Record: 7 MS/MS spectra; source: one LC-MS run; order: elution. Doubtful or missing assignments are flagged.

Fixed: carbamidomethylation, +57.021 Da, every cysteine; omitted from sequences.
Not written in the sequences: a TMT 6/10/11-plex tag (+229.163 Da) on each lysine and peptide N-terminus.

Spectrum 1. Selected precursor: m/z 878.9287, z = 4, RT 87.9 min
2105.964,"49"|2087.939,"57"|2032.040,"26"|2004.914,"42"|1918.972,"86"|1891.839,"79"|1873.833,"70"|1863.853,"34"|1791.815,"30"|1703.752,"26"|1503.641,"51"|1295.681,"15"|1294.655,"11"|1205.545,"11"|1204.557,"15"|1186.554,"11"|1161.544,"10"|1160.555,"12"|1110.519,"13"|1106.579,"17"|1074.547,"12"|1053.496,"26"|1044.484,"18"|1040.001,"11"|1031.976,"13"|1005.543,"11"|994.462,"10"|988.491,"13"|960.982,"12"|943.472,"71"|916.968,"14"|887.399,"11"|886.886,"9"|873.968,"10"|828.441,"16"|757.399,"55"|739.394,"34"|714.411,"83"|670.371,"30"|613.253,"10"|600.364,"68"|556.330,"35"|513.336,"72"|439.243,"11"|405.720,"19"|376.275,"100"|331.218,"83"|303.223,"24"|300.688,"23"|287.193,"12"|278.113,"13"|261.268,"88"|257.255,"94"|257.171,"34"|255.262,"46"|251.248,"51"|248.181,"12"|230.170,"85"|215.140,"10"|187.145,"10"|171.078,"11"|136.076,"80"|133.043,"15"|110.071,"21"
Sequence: no confident match
Precursor neutral mass: 3511.686 Da

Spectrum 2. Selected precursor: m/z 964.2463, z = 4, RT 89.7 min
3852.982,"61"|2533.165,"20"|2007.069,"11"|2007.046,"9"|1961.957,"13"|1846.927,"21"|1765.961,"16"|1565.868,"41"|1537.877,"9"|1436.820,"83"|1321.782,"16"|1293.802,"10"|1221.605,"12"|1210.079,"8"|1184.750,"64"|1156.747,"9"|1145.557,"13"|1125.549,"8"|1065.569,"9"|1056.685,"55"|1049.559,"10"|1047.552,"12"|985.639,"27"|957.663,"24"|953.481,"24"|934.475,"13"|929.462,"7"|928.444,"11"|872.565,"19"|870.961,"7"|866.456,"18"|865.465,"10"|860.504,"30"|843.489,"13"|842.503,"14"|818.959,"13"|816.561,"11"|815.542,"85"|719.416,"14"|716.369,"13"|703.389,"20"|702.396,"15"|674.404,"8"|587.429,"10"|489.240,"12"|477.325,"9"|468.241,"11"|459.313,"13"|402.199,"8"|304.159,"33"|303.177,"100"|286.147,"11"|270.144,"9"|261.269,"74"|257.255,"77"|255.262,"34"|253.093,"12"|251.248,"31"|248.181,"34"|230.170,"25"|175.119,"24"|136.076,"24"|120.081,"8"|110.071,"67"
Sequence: Q[Deamidated]SSGLYSLSSVVSVTSSSQPVTCNVAHPATNTK isolated at M+1 (low, 45%); QSSGLYSLSSVVSVTSSSQ[Deamidated]PVTCNVAHPATNTK isolated at M+1 (very low, 5%)
Precursor neutral mass: 3852.956 Da (M+1 peak)
Ion assignments for the leading candidate: [(110.071, "imm(H)"), (3852.982, "prec"), (860.504, "y6"), (230.170, "whole tag"), (136.076, "imm(Y)"), (953.481, "b7"), (703.389, "b5"), (866.456, "b6"), (842.503, "y6-H2O"), (843.489, "y6-NH3"), (459.313, "y2-H2O"), (477.325, "y2"), (674.404, "y4-H2O")]

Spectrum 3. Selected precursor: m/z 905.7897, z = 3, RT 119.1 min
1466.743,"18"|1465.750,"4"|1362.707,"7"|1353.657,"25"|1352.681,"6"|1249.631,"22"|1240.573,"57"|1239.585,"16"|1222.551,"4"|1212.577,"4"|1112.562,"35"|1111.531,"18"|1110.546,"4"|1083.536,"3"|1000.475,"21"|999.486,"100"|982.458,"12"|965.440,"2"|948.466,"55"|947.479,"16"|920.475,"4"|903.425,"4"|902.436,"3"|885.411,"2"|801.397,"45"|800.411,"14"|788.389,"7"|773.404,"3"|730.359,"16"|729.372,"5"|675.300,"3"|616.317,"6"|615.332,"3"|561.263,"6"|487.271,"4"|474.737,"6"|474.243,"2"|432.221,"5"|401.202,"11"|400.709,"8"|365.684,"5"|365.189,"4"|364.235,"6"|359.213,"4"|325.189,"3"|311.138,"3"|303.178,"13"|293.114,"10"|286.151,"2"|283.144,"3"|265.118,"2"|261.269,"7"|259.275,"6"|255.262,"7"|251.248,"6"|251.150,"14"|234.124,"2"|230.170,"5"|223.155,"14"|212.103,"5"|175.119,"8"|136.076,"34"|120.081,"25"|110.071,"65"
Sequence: EQQ[Deamidated]NAFYEILHLPNLNEEQR (low, 55%); EQQN[Deamidated]AFYEILHLPNLNEEQR (low, 40%)
Precursor neutral mass: 2714.347 Da
Ion assignments for the leading candidate: [(999.486, "y8"), (110.071, "imm(H)"), (1240.573, "b8"), (948.466, "b6"), (801.397, "b5"), (1112.562, "y9"), (136.076, "imm(Y)"), (1353.657, "b9"), (120.081, "imm(F)"), (1249.631, "y10"), (1466.743, "b10"), (1111.531, "b7"), (730.359, "b4"), (251.150, "LH internal"), (223.155, "LH-CO internal"), (303.178, "y2"), (982.458, "y8-NH3"), (293.114, "YE internal"), (175.119, "y1"), (1362.707, "y11"), (788.389, "y6"), (561.263, "y4"), (616.317, "b3"), (364.235, "ILH internal"), (212.103, "PN internal"), (432.221, "y3"), (230.170, "whole tag"), (920.475, "a6"), (1212.577, "a8"), (1222.551, "b8-H2O"), (359.213, "b1"), (487.271, "b2"), (773.404, "a5"), (675.300, "y5"), (283.144, "FY-CO internal"), (311.138, "FY internal"), (902.436, "y7"), (325.189, "LPN internal"), (1083.536, "a7"), (286.151, "y2-NH3"), (885.411, "y7-NH3"), (265.118, "YE-CO internal")]

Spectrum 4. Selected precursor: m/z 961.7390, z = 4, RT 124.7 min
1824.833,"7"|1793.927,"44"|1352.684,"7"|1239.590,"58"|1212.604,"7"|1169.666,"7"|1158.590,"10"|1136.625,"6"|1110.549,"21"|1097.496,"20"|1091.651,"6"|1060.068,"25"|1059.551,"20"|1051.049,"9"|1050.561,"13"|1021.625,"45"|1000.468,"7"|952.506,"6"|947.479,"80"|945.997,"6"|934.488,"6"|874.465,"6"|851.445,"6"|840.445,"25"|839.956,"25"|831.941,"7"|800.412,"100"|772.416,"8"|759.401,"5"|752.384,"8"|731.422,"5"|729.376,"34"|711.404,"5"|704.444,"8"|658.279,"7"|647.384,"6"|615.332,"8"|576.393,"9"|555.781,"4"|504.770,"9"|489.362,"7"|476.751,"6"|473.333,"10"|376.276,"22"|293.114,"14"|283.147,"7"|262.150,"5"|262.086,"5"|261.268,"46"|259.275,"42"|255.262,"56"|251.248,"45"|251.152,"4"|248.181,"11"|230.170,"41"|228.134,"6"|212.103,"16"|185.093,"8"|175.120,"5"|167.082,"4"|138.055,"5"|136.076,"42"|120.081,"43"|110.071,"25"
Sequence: EQQNAFYEILNM[Oxidation]PNLNEEQ[Deamidated]RN[Deamidated]GFIQSLK (low, 60%); EQQNAFYEILNM[Oxidation]PNLN[Deamidated]EEQRN[Deamidated]GFIQSLK (very low, 15%); EQQNAFYEILNM[Oxidation]PN[Deamidated]LNEEQRN[Deamidated]GFIQSLK (very low, 5%)
Precursor neutral mass: 3842.927 Da
Ion assignments for the leading candidate: [(800.412, "b5"), (947.479, "b6"), (1239.590, "b8"), (1021.625, "y7"), (1793.927, "y13"), (120.081, "imm(F)"), (136.076, "imm(Y)"), (230.170, "whole tag"), (729.376, "b4"), (840.445, "y12++"), (376.276, "y1"), (1110.549, "b7"), (1059.551, "y16++"), (212.103, "PN internal"), (293.114, "YE internal"), (1050.561, "y16-H2O++"), (576.393, "y3"), (1051.049, "y16-NH3++"), (772.416, "a5"), (704.444, "y4"), (615.332, "b3"), (489.362, "y2"), (831.941, "y12-NH3++"), (1352.684, "b9"), (228.134, "LN internal"), (711.404, "y10++"), (262.086, "NM[Oxidation] internal")]

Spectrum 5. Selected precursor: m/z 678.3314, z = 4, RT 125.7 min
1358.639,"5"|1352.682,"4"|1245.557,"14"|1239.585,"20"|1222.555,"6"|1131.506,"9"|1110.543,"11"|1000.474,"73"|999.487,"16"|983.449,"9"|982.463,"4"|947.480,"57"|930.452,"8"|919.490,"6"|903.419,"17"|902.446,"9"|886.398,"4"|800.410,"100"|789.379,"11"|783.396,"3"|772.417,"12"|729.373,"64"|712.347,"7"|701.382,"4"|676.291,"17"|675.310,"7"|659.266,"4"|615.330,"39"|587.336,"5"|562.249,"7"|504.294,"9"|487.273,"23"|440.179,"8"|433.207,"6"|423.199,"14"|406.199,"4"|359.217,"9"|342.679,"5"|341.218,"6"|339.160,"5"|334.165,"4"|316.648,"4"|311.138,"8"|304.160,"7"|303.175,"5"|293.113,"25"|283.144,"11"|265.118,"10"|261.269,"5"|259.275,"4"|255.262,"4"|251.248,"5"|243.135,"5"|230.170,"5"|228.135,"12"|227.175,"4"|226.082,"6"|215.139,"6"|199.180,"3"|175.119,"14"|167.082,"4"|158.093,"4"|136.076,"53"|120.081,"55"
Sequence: EQQNAFYEILNMPNLNEEQ[Deamidated]R (very high, 98%)
Theoretical neutral mass: 2709.2907 Da; Precursor error: +2.1 ppm; Explained intensity: 88%; Bonds covered: 19 of 19; Precursor neutral mass: 2709.296 Da
Ion assignments: [(800.410, "b5"), (1000.474, "y8"), (729.373, "b4"), (947.480, "b6"), (120.081, "imm(F)"), (136.076, "imm(Y)"), (615.330, "b3"), (293.113, "YE internal"), (487.273, "b2"), (1239.585, "b8"), (676.291, "y5"), (903.419, "y7"), (1245.557, "y10"), (175.119, "y1"), (772.417, "a5"), (228.135, "LN internal"), (789.379, "y6"), (1110.543, "b7"), (283.144, "FY-CO internal"), (265.118, "YE-CO internal"), (983.449, "y8-NH3"), (1131.506, "y9"), (359.217, "b1"), (930.452, "b6-NH3"), (440.179, "FYE internal"), (311.138, "FY internal"), (304.160, "y2"), (562.249, "y4"), (712.347, "b4-NH3"), (1222.555, "b8-NH3"), (341.218, "ILN internal"), (433.207, "y3"), (215.139, "EI-CO internal"), (919.490, "a6"), (587.336, "a3"), (1358.639, "y11"), (243.135, "EI internal"), (230.170, "whole tag"), (701.382, "a4"), (886.398, "y7-NH3"), (982.463, "y8-H2O"), (406.199, "YEI internal"), (1352.682, "b9"), (659.266, "y5-NH3"), (158.093, "y1-NH3"), (227.175, "IL internal"), (199.180, "IL-CO internal")]

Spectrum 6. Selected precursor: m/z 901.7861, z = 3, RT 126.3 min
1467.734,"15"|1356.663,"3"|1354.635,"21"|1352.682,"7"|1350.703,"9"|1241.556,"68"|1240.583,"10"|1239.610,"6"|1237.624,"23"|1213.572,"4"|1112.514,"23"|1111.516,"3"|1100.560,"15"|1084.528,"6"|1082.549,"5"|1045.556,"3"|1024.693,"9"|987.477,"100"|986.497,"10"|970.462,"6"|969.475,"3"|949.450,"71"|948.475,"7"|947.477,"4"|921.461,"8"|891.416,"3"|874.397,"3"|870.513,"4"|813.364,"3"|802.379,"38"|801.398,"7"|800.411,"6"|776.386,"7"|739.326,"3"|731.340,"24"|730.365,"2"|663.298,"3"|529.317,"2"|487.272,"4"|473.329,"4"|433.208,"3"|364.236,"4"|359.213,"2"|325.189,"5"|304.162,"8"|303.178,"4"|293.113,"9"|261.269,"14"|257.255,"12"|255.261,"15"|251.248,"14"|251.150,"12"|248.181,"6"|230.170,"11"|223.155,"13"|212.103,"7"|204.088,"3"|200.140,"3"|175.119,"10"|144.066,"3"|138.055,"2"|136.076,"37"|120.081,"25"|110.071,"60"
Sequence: EQQN[Deamidated]AFYEILHLPNLTEEQ[Deamidated]R (low, 55%); EQQ[Deamidated]NAFYEILHLPNLTEEQ[Deamidated]R (low, 40%)
Precursor neutral mass: 2702.336 Da
Ion assignments for the leading candidate: [(987.477, "y8"), (110.071, "imm(H)"), (136.076, "imm(Y)"), (120.081, "imm(F)"), (1237.624, "y10"), (1100.560, "y9"), (223.155, "LH-CO internal"), (251.150, "LH internal"), (230.170, "whole tag"), (175.119, "y1"), (1240.583, "b8"), (293.113, "YE internal"), (1350.703, "y11"), (304.162, "y2"), (801.398, "b5"), (948.475, "b6"), (212.103, "PN internal"), (776.386, "y6"), (970.462, "y8-NH3"), (325.189, "LPN internal"), (1082.549, "y9-H2O"), (364.236, "ILH internal"), (487.272, "b2"), (433.208, "y3"), (663.298, "y5"), (969.475, "y8-H2O"), (1111.516, "b7"), (730.365, "b4"), (359.213, "b1")]

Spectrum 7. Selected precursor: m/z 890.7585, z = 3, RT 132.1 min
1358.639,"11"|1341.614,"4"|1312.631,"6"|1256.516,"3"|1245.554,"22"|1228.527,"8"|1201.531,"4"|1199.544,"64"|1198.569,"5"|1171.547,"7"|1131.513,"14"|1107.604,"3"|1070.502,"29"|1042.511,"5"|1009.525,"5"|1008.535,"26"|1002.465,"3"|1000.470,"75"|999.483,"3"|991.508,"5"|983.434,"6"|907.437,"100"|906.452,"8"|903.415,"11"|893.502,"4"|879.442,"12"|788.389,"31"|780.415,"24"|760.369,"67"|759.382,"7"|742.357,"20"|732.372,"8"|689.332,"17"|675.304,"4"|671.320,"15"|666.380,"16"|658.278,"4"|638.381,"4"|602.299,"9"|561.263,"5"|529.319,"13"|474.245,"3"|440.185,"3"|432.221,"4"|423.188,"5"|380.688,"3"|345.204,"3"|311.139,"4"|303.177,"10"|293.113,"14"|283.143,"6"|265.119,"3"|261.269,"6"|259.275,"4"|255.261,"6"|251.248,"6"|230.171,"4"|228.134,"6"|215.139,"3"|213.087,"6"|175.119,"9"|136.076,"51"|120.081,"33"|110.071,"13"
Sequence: DQ[Deamidated]QSAFYEILNMPN[Deamidated]LNEEQR (moderate, 80%); DQQ[Deamidated]SAFYEILNMPN[Deamidated]LNEEQR (very low, 15%)
Precursor neutral mass: 2669.254 Da
Ion assignments for the leading candidate: [(907.437, "b6"), (1000.470, "y8"), (760.369, "b5"), (1199.544, "b8"), (136.076, "imm(Y)"), (120.081, "imm(F)"), (788.389, "y6"), (1070.502, "b7"), (1245.554, "y10"), (742.357, "b5-H2O"), (689.332, "b4"), (671.320, "b4-H2O"), (293.113, "YE internal"), (1131.513, "y9"), (879.442, "a6"), (1358.639, "y11"), (903.415, "y7"), (303.177, "y2"), (175.119, "y1"), (602.299, "b3"), (1228.527, "y10-NH3"), (732.372, "a5"), (1171.547, "a8"), (213.087, "PN[Deamidated] internal"), (283.143, "FY-CO internal"), (1312.631, "b9"), (228.134, "LN internal"), (1042.511, "a7"), (561.263, "y4"), (675.304, "y5"), (311.139, "FY internal"), (230.171, "whole tag"), (432.221, "y3"), (1341.614, "y11-NH3"), (658.278, "y5-NH3"), (474.245, "b2"), (440.185, "FYE internal"), (265.119, "YE-CO internal")]

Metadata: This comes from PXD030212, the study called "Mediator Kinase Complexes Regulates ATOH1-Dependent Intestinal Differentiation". The sample originates from Mus musculus. Experimental condition: material: small intestinal organoids. The sample was digested using trypsin. Instrument for these spectra: Orbitrap Exploris 480.